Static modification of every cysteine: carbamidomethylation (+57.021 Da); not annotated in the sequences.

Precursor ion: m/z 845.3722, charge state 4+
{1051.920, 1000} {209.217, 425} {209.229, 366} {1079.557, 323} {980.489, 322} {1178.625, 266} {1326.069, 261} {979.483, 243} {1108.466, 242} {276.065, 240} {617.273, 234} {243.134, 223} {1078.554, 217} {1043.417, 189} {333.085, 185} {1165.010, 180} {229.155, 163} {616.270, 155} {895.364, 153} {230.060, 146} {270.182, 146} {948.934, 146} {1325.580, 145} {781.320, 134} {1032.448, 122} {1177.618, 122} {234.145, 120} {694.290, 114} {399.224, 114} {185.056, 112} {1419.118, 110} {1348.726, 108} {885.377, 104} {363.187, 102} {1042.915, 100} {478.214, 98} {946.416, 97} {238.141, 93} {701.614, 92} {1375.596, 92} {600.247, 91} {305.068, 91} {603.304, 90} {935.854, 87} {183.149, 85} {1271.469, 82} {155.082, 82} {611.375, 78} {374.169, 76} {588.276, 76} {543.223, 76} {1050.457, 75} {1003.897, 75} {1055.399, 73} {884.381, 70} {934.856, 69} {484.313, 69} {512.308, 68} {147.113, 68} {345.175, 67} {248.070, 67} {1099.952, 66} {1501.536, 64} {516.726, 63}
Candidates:
- CDGPLSVSSFILPHRPDNDESCNSSEDESK - 0.99
Formula: C137H212N40O56S2
Monoisotopic mass: 3377.4412 Da
Error: +5.5 ppm
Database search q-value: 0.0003
From protein: Autotaxin (Enpp2, Q9R1E6)
Residues: 784-813
What each peak is:
1051.920 y18^2
1108.466 y19^2
276.065 b2
1043.417 y18-H2O^2 iso1
333.085 b3
1165.010 y20^2
895.364 y8
1325.580 y23^2
781.320 y7
1032.448 b10-H2O
234.145 y2
694.290 y6
885.377 b9-H2O
363.187 y3
1042.915 y18-H2O^2
478.214 y4
701.614 y18^3
603.304 int. PHRPD
1271.469 y11
155.082 int. GP
543.223 b5
1050.457 b10
1055.399 y9
934.856 y16^2
147.113 y1
345.175 y3-H2O
248.070 a2
1099.952 y19-NH3^2

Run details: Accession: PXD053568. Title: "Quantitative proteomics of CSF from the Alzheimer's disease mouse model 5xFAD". This sample is of Mus musculus origin. Recorded for this sample: material: cerebrospinal fluid. Enzyme used for proteolysis: trypsin. Acquisition details: instrument Q Exactive HF, fragmentation HCD.